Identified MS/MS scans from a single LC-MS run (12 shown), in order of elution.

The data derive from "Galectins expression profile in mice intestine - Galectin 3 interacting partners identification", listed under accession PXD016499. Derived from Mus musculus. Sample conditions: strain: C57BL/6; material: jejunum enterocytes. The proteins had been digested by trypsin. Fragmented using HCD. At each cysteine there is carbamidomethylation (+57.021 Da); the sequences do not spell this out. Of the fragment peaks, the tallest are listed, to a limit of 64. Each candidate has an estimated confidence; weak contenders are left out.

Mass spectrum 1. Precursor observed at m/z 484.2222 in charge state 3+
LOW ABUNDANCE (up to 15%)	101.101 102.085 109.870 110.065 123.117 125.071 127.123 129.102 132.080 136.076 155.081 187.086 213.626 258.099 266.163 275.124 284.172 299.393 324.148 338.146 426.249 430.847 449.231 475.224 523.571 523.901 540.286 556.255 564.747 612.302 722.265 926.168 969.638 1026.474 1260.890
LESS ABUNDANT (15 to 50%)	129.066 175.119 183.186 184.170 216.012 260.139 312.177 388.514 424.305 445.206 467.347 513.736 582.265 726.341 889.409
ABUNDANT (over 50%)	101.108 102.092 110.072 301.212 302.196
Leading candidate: TWHHYNYHHR (prob. 0.99)
Modified residues: none
Theoretical neutral mass: 1449.6439 Da
Error: +0.6 ppm
Explained intensity: 27%
Source protein: Lactase/phlorizin hydrolase (Lct, F8VPT3)
Residues: 583-592
Ion assignments: 175.119 (y1), 312.177 (y2), 449.231 (y3), 612.302 (y4), 726.341 (y5), 889.409 (y6), 445.206 (y6^2), 1026.474 (y7), 513.736 (y7^2), 582.265 (y8^2), 388.514 (y8^3), 260.139 (a2), 110.072 (H immonium), 136.076 (Y immonium)

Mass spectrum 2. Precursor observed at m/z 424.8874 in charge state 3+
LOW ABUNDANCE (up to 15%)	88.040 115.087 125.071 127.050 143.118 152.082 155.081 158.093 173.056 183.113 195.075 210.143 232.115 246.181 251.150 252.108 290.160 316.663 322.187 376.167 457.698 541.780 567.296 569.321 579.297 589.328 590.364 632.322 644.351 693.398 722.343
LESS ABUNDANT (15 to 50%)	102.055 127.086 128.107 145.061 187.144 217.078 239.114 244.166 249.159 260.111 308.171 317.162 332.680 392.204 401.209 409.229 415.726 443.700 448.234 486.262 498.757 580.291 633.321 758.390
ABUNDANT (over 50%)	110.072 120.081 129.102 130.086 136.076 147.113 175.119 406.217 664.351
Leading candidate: LYTHNHNFVK (prob. 0.99)
Modified residues: none
Theoretical neutral mass: 1271.6411 Da
Error: -0.6 ppm
Explained intensity: 40%
Source protein: Dipeptidyl peptidase 1 (Ctsc, P97821)
Residues: 167-176
Ion assignments: 147.113 (y1), 246.181 (y2), 644.351 (y5), 758.390 (y6), 448.234 (y7^2), 498.757 (y8^2), 580.291 (y9^2), 129.102 (y1-H2O), 130.086 (y1-NH3), 249.159 (a2), 110.072 (H immonium), 120.081 (F immonium), 136.076 (Y immonium)

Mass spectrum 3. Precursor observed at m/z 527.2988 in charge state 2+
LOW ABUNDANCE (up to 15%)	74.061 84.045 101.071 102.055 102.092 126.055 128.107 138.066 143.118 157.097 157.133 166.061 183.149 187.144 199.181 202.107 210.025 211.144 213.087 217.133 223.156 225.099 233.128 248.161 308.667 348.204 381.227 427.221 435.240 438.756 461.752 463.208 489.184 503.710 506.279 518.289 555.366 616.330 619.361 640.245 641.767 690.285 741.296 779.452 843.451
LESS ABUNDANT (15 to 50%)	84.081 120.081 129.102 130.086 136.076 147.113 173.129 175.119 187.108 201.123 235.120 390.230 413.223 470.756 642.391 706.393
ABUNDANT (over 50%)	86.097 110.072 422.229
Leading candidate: LPHSLAM[+15.9949]IR (prob. 0.99)
Modified residues: oxidation on M7
Theoretical neutral mass: 1052.5801 Da
Error: +2.8 ppm
Explained intensity: 58%
Source protein: Peroxisomal bifunctional enzyme (Ehhadh, Q9DBM2)
Residues: 7-15
Ion assignments: 175.119 (y1), 506.279 (y4), 706.393 (y6), 843.451 (y7), 422.229 (y7^2), 470.756 (y8^2), 211.144 (b2), 348.204 (b3), 435.240 (b4), 619.361 (b6), 555.366 (y5-CH4SO), 642.391 (y6-CH4SO), 779.452 (y7-CH4SO), 390.230 (y7-CH4SO^2), 413.223 (y7-H2O^2), 438.756 (y8-CH4SO^2), 461.752 (y8-H2O^2), 183.149 (a2), 518.289 (p-H2O^2), 173.129 (internal SL-CO), 201.123 (internal SL), 225.099 (internal HS), 235.120 (internal PH), 86.097 (L/I immonium), 110.072 (H immonium)

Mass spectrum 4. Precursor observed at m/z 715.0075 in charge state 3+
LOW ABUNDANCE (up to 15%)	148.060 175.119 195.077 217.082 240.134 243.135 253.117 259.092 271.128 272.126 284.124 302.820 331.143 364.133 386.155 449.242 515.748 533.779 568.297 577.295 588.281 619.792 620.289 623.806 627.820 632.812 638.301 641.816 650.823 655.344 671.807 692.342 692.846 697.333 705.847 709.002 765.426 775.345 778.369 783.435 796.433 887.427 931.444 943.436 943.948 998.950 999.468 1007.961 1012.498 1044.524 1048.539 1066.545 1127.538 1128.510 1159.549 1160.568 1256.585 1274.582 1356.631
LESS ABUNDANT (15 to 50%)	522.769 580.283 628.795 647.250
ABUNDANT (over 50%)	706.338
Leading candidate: KECGILADPEGPFRECHK (prob. 0.90)
Modified residues: only the fixed ones
Theoretical neutral mass: 2141.9986 Da
Error: +0.9 ppm
Explained intensity: 18%
Source protein: Mucin-2 (Fcgbp, E9Q9C6)
Residues: 647-664
Ion assignments: 515.748 (y8^2), 1256.585 (y10), 628.795 (y10^2), 778.369 (y13^2), 943.436 (y16^2), 1007.961 (y17^2), 588.281 (b5), 887.427 (b8), 998.950 (b17^2), 619.792 (y10-H2O^2), 620.289 (y10-NH3^2), 240.134 (b2-H2O), 709.002 (p-H2O^3)

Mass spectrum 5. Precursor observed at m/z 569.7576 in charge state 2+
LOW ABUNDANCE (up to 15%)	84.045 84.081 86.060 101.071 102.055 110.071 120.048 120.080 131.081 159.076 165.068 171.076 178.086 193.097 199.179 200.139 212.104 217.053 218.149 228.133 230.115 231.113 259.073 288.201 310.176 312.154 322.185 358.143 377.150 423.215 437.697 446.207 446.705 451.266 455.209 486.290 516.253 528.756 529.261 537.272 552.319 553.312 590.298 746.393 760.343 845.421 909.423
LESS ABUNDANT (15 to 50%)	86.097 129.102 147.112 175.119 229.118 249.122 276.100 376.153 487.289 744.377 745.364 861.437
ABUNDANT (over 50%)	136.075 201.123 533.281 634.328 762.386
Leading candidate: ASGYSFTDYK (prob. 0.90)
Modified residues: none
Theoretical neutral mass: 1137.4979 Da
Error: +2.5 ppm
Explained intensity: 16%
Ion assignments: 147.112 (y1), 310.176 (y2), 760.343 (y6), 159.076 (b2), 129.102 (y1-H2O), 131.081 (a2), 84.081 (K-NH3 immonium), 120.080 (F immonium), 136.075 (Y immonium)

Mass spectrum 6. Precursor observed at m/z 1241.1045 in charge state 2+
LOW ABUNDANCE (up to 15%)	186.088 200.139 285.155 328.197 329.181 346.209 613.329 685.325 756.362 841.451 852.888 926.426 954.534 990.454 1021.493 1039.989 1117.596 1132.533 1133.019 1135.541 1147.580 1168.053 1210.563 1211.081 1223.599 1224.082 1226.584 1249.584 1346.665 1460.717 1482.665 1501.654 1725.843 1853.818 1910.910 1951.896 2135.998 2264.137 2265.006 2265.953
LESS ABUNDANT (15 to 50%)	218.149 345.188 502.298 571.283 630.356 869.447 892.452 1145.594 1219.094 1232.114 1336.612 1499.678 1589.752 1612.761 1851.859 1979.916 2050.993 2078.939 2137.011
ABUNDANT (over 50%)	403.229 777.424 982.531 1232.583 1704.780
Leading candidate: TSRPENAIIYSNNEDFQVGQAK (prob. 0.99)
Modified residues: none
Theoretical neutral mass: 2480.1932 Da
Error: +0.5 ppm
Explained intensity: 84%
Source protein: Transketolase (Tkt, P40142)
Residues: 472-493
Ion assignments: 218.149 (y2), 346.209 (y3), 403.229 (y4), 502.298 (y5), 630.356 (y6), 777.424 (y7), 892.452 (y8), 1021.493 (y9), 1135.541 (y10), 1249.584 (y11), 1336.612 (y12), 1499.678 (y13), 1612.761 (y14), 1725.843 (y15), 1910.910 (y17), 2137.011 (y19), 345.188 (b3), 571.283 (b5), 685.325 (b6), 756.362 (b7), 869.447 (b8), 982.531 (b9), 1145.594 (b10), 1346.665 (b12), 1460.717 (b13), 1589.752 (b14), 1704.780 (b15), 852.888 (b15^2), 1851.859 (b16), 926.426 (b16^2), 1979.916 (b17), 990.454 (b17^2), 1039.989 (b18^2), 2135.998 (b19), 1132.533 (b20^2), 1168.053 (b21^2), 200.139 (y2-H2O), 328.197 (y3-H2O), 329.181 (y3-NH3), 613.329 (y6-NH3), 841.451 (a8), 954.534 (a9), 1117.596 (a10), 1232.583 (p-NH3^2), 186.088 (internal NA), 285.155 (internal QVG)

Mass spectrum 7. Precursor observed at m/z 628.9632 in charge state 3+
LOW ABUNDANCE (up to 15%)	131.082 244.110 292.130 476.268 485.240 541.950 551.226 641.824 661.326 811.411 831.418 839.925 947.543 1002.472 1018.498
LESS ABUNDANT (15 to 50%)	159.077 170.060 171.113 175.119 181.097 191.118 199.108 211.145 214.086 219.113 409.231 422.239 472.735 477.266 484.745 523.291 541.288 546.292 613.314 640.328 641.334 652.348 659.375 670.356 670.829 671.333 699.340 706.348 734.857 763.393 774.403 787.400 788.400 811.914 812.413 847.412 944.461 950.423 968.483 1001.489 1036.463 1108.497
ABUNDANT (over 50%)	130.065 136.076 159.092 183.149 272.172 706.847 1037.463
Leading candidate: FM[+15.9949]AGQVSFGPWYDHVK (prob. 0.90)
Modified residues: oxidation on M2
Theoretical neutral mass: 1883.8665 Da
Error: +0.7 ppm
Explained intensity: 14%
Source protein: Sulfotransferase 1 family member D1 (Sult1d1, Q3UZZ6)
Residues: 162-177
Ion assignments: 661.326 (y5), 847.412 (y6), 944.461 (y7), 472.735 (y7^2), 1001.489 (y8), 551.226 (b5), 136.076 (Y immonium), 159.092 (W immonium)

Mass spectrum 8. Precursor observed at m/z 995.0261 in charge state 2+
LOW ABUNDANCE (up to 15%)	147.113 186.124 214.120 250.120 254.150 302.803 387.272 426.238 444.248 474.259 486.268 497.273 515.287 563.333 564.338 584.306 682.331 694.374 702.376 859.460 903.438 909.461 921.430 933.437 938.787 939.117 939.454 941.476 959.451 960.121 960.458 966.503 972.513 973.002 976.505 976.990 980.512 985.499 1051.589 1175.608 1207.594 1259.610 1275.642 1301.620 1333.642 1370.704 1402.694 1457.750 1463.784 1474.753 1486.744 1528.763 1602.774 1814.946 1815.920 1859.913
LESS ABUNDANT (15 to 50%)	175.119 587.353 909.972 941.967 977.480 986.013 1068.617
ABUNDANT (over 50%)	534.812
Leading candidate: GTITAASGFDPLRDAEVLR (prob. 0.98)
Modified residues: none
Theoretical neutral mass: 1988.0327 Da
Error: +2.5 ppm
Explained intensity: 60%
Source protein: Annexin A11 (Anxa11, P97384)
Residues: 190-208
Ion assignments: 175.119 (y1), 387.272 (y3), 587.353 (y5), 702.376 (y6), 1068.617 (y9), 534.812 (y9^2), 694.374 (y12^2), 1474.753 (y13), 859.460 (y16^2), 966.503 (y18^2), 444.248 (b5), 515.287 (b6), 921.430 (b10), 1402.694 (b14), 1602.774 (b16), 1814.946 (b18), 1051.589 (y9-NH3), 1370.704 (y12-NH3), 1457.750 (y13-NH3), 1528.763 (y14-NH3), 254.150 (b3-H2O), 426.238 (b5-H2O), 497.273 (b6-H2O), 584.306 (b7-H2O), 903.438 (b10-H2O), 986.013 (p-H2O^2)

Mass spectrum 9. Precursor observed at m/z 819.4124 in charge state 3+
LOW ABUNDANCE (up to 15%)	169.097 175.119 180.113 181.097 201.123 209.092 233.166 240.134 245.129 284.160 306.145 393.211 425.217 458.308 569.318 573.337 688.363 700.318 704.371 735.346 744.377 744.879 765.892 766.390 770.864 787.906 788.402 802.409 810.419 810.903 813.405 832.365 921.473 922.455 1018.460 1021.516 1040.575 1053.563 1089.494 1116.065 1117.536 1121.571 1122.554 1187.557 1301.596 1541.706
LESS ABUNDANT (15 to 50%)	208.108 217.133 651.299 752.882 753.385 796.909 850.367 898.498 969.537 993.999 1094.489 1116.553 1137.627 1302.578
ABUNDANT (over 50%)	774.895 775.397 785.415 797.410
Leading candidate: QPPFPGLSHGDADPAALPDDVALR (prob. 0.90)
Modified residues: none
Theoretical neutral mass: 2455.2132 Da
Error: +0.9 ppm
Explained intensity: 48%
Source protein: Acyl-coenzyme A diphosphatase NUDT19 (Nudt19, P11930)
Residues: 83-106
Ion assignments: 175.119 (y1), 458.308 (y4), 573.337 (y5), 688.363 (y6), 785.415 (y7), 393.211 (y7^2), 898.498 (y8), 969.537 (y9), 1040.575 (y10), 1137.627 (y11), 569.318 (y11^2), 993.999 (y20^2), 1116.065 (y22^2), 744.377 (y22^3), 208.108 (b2-H2O), 209.092 (b2-NH3), 306.145 (b3-NH3), 1187.557 (b12-NH3), 1301.596 (b13-H2O), 1302.578 (b13-NH3), 651.299 (b13-H2O^2), 700.318 (b14-NH3^2), 735.346 (b15-H2O^2), 1541.706 (b16-NH3), 770.864 (b16-H2O^2), 813.405 (p-H2O^3), 169.097 (internal PA), 201.123 (internal LS), 217.133 (internal PF-CO), 240.134 (internal PAA), 245.129 (internal PF)

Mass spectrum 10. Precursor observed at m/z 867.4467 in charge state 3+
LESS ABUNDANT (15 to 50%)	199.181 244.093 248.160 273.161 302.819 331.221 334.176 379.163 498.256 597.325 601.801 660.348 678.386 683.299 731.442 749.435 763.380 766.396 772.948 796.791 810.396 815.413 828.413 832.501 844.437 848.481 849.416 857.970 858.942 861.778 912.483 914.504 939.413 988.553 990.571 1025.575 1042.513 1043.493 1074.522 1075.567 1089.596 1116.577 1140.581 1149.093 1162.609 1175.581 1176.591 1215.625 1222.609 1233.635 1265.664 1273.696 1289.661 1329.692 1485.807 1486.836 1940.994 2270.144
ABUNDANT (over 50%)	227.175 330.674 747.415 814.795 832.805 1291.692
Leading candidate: GVFPLLYREPPEAVWADDVDRR (prob. 0.90)
Modified residues: none
Theoretical neutral mass: 2599.3183 Da
Error: -0.0 ppm
Explained intensity: 22%
Source protein: Pyruvate kinase PKLR (Pklr, P53657)
Residues: 511-532
Ion assignments: 331.221 (y2), 273.161 (y4^2), 660.348 (y5), 330.674 (y5^2), 601.801 (y10^2), 763.380 (y13^2), 1149.093 (y19^2), 766.396 (y19^3), 1222.609 (y20^2), 1940.994 (b17), 2270.144 (b20), 1140.581 (y19-NH3^2), 861.778 (p-NH3^3)

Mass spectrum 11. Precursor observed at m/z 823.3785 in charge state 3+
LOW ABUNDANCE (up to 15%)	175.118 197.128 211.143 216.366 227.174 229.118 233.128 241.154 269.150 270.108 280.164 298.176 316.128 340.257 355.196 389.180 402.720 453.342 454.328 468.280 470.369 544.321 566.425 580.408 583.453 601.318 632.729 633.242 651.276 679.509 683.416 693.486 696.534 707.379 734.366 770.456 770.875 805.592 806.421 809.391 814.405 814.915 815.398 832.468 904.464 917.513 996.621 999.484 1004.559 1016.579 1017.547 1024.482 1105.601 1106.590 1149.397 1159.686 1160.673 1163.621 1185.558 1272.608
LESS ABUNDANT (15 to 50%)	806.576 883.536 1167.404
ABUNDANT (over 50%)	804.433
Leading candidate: WEFEDSEEDPVTSIPYQLQR (prob. 0.90)
Modified residues: none
Theoretical neutral mass: 2467.1179 Da
Error: -1.7 ppm
Explained intensity: 35%
Source protein: Ubiquitin carboxyl-terminal hydrolase 47 (Usp47, Q8BY87)
Residues: 219-238
Ion assignments: 175.118 (y1), 544.321 (y4), 707.379 (y5), 804.433 (y6), 402.720 (y6^2), 917.513 (y7), 1004.559 (y8), 1105.601 (y9), 316.128 (b2), 1167.404 (b9), 1149.397 (b9-H2O), 280.164 (internal PVT-H2O), 298.176 (internal PVT), 389.180 (internal PYQ)

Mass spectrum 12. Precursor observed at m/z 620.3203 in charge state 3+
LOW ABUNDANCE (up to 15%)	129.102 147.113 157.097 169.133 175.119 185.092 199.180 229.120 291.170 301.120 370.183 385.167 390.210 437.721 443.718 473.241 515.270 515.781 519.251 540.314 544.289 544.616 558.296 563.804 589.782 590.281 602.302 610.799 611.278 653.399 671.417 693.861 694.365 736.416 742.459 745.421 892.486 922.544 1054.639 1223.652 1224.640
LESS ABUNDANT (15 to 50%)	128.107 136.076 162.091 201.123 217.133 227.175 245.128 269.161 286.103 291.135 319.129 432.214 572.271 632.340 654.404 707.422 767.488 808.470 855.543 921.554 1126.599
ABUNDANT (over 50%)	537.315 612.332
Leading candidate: DLPFYPPHFILEGASR (prob. 0.99)
Modified residues: none
Theoretical neutral mass: 1857.9414 Da
Error: -1.2 ppm
Explained intensity: 29%
Source protein: Calpain-13 (Capn13, Q3UW68)
Residues: 65-80
Ion assignments: 175.119 (y1), 390.210 (y4), 519.251 (y5), 632.340 (y6), 745.421 (y7), 892.486 (y8), 515.270 (y9^2), 1126.599 (y10), 563.804 (y10^2), 1223.652 (y11), 612.332 (y11^2), 693.861 (y12^2), 229.120 (b2), 473.241 (b4), 245.128 (y2-NH3), 201.123 (a2), 602.302 (internal PFYPP), 136.076 (Y immonium), 694.365 (y12^2 isotope)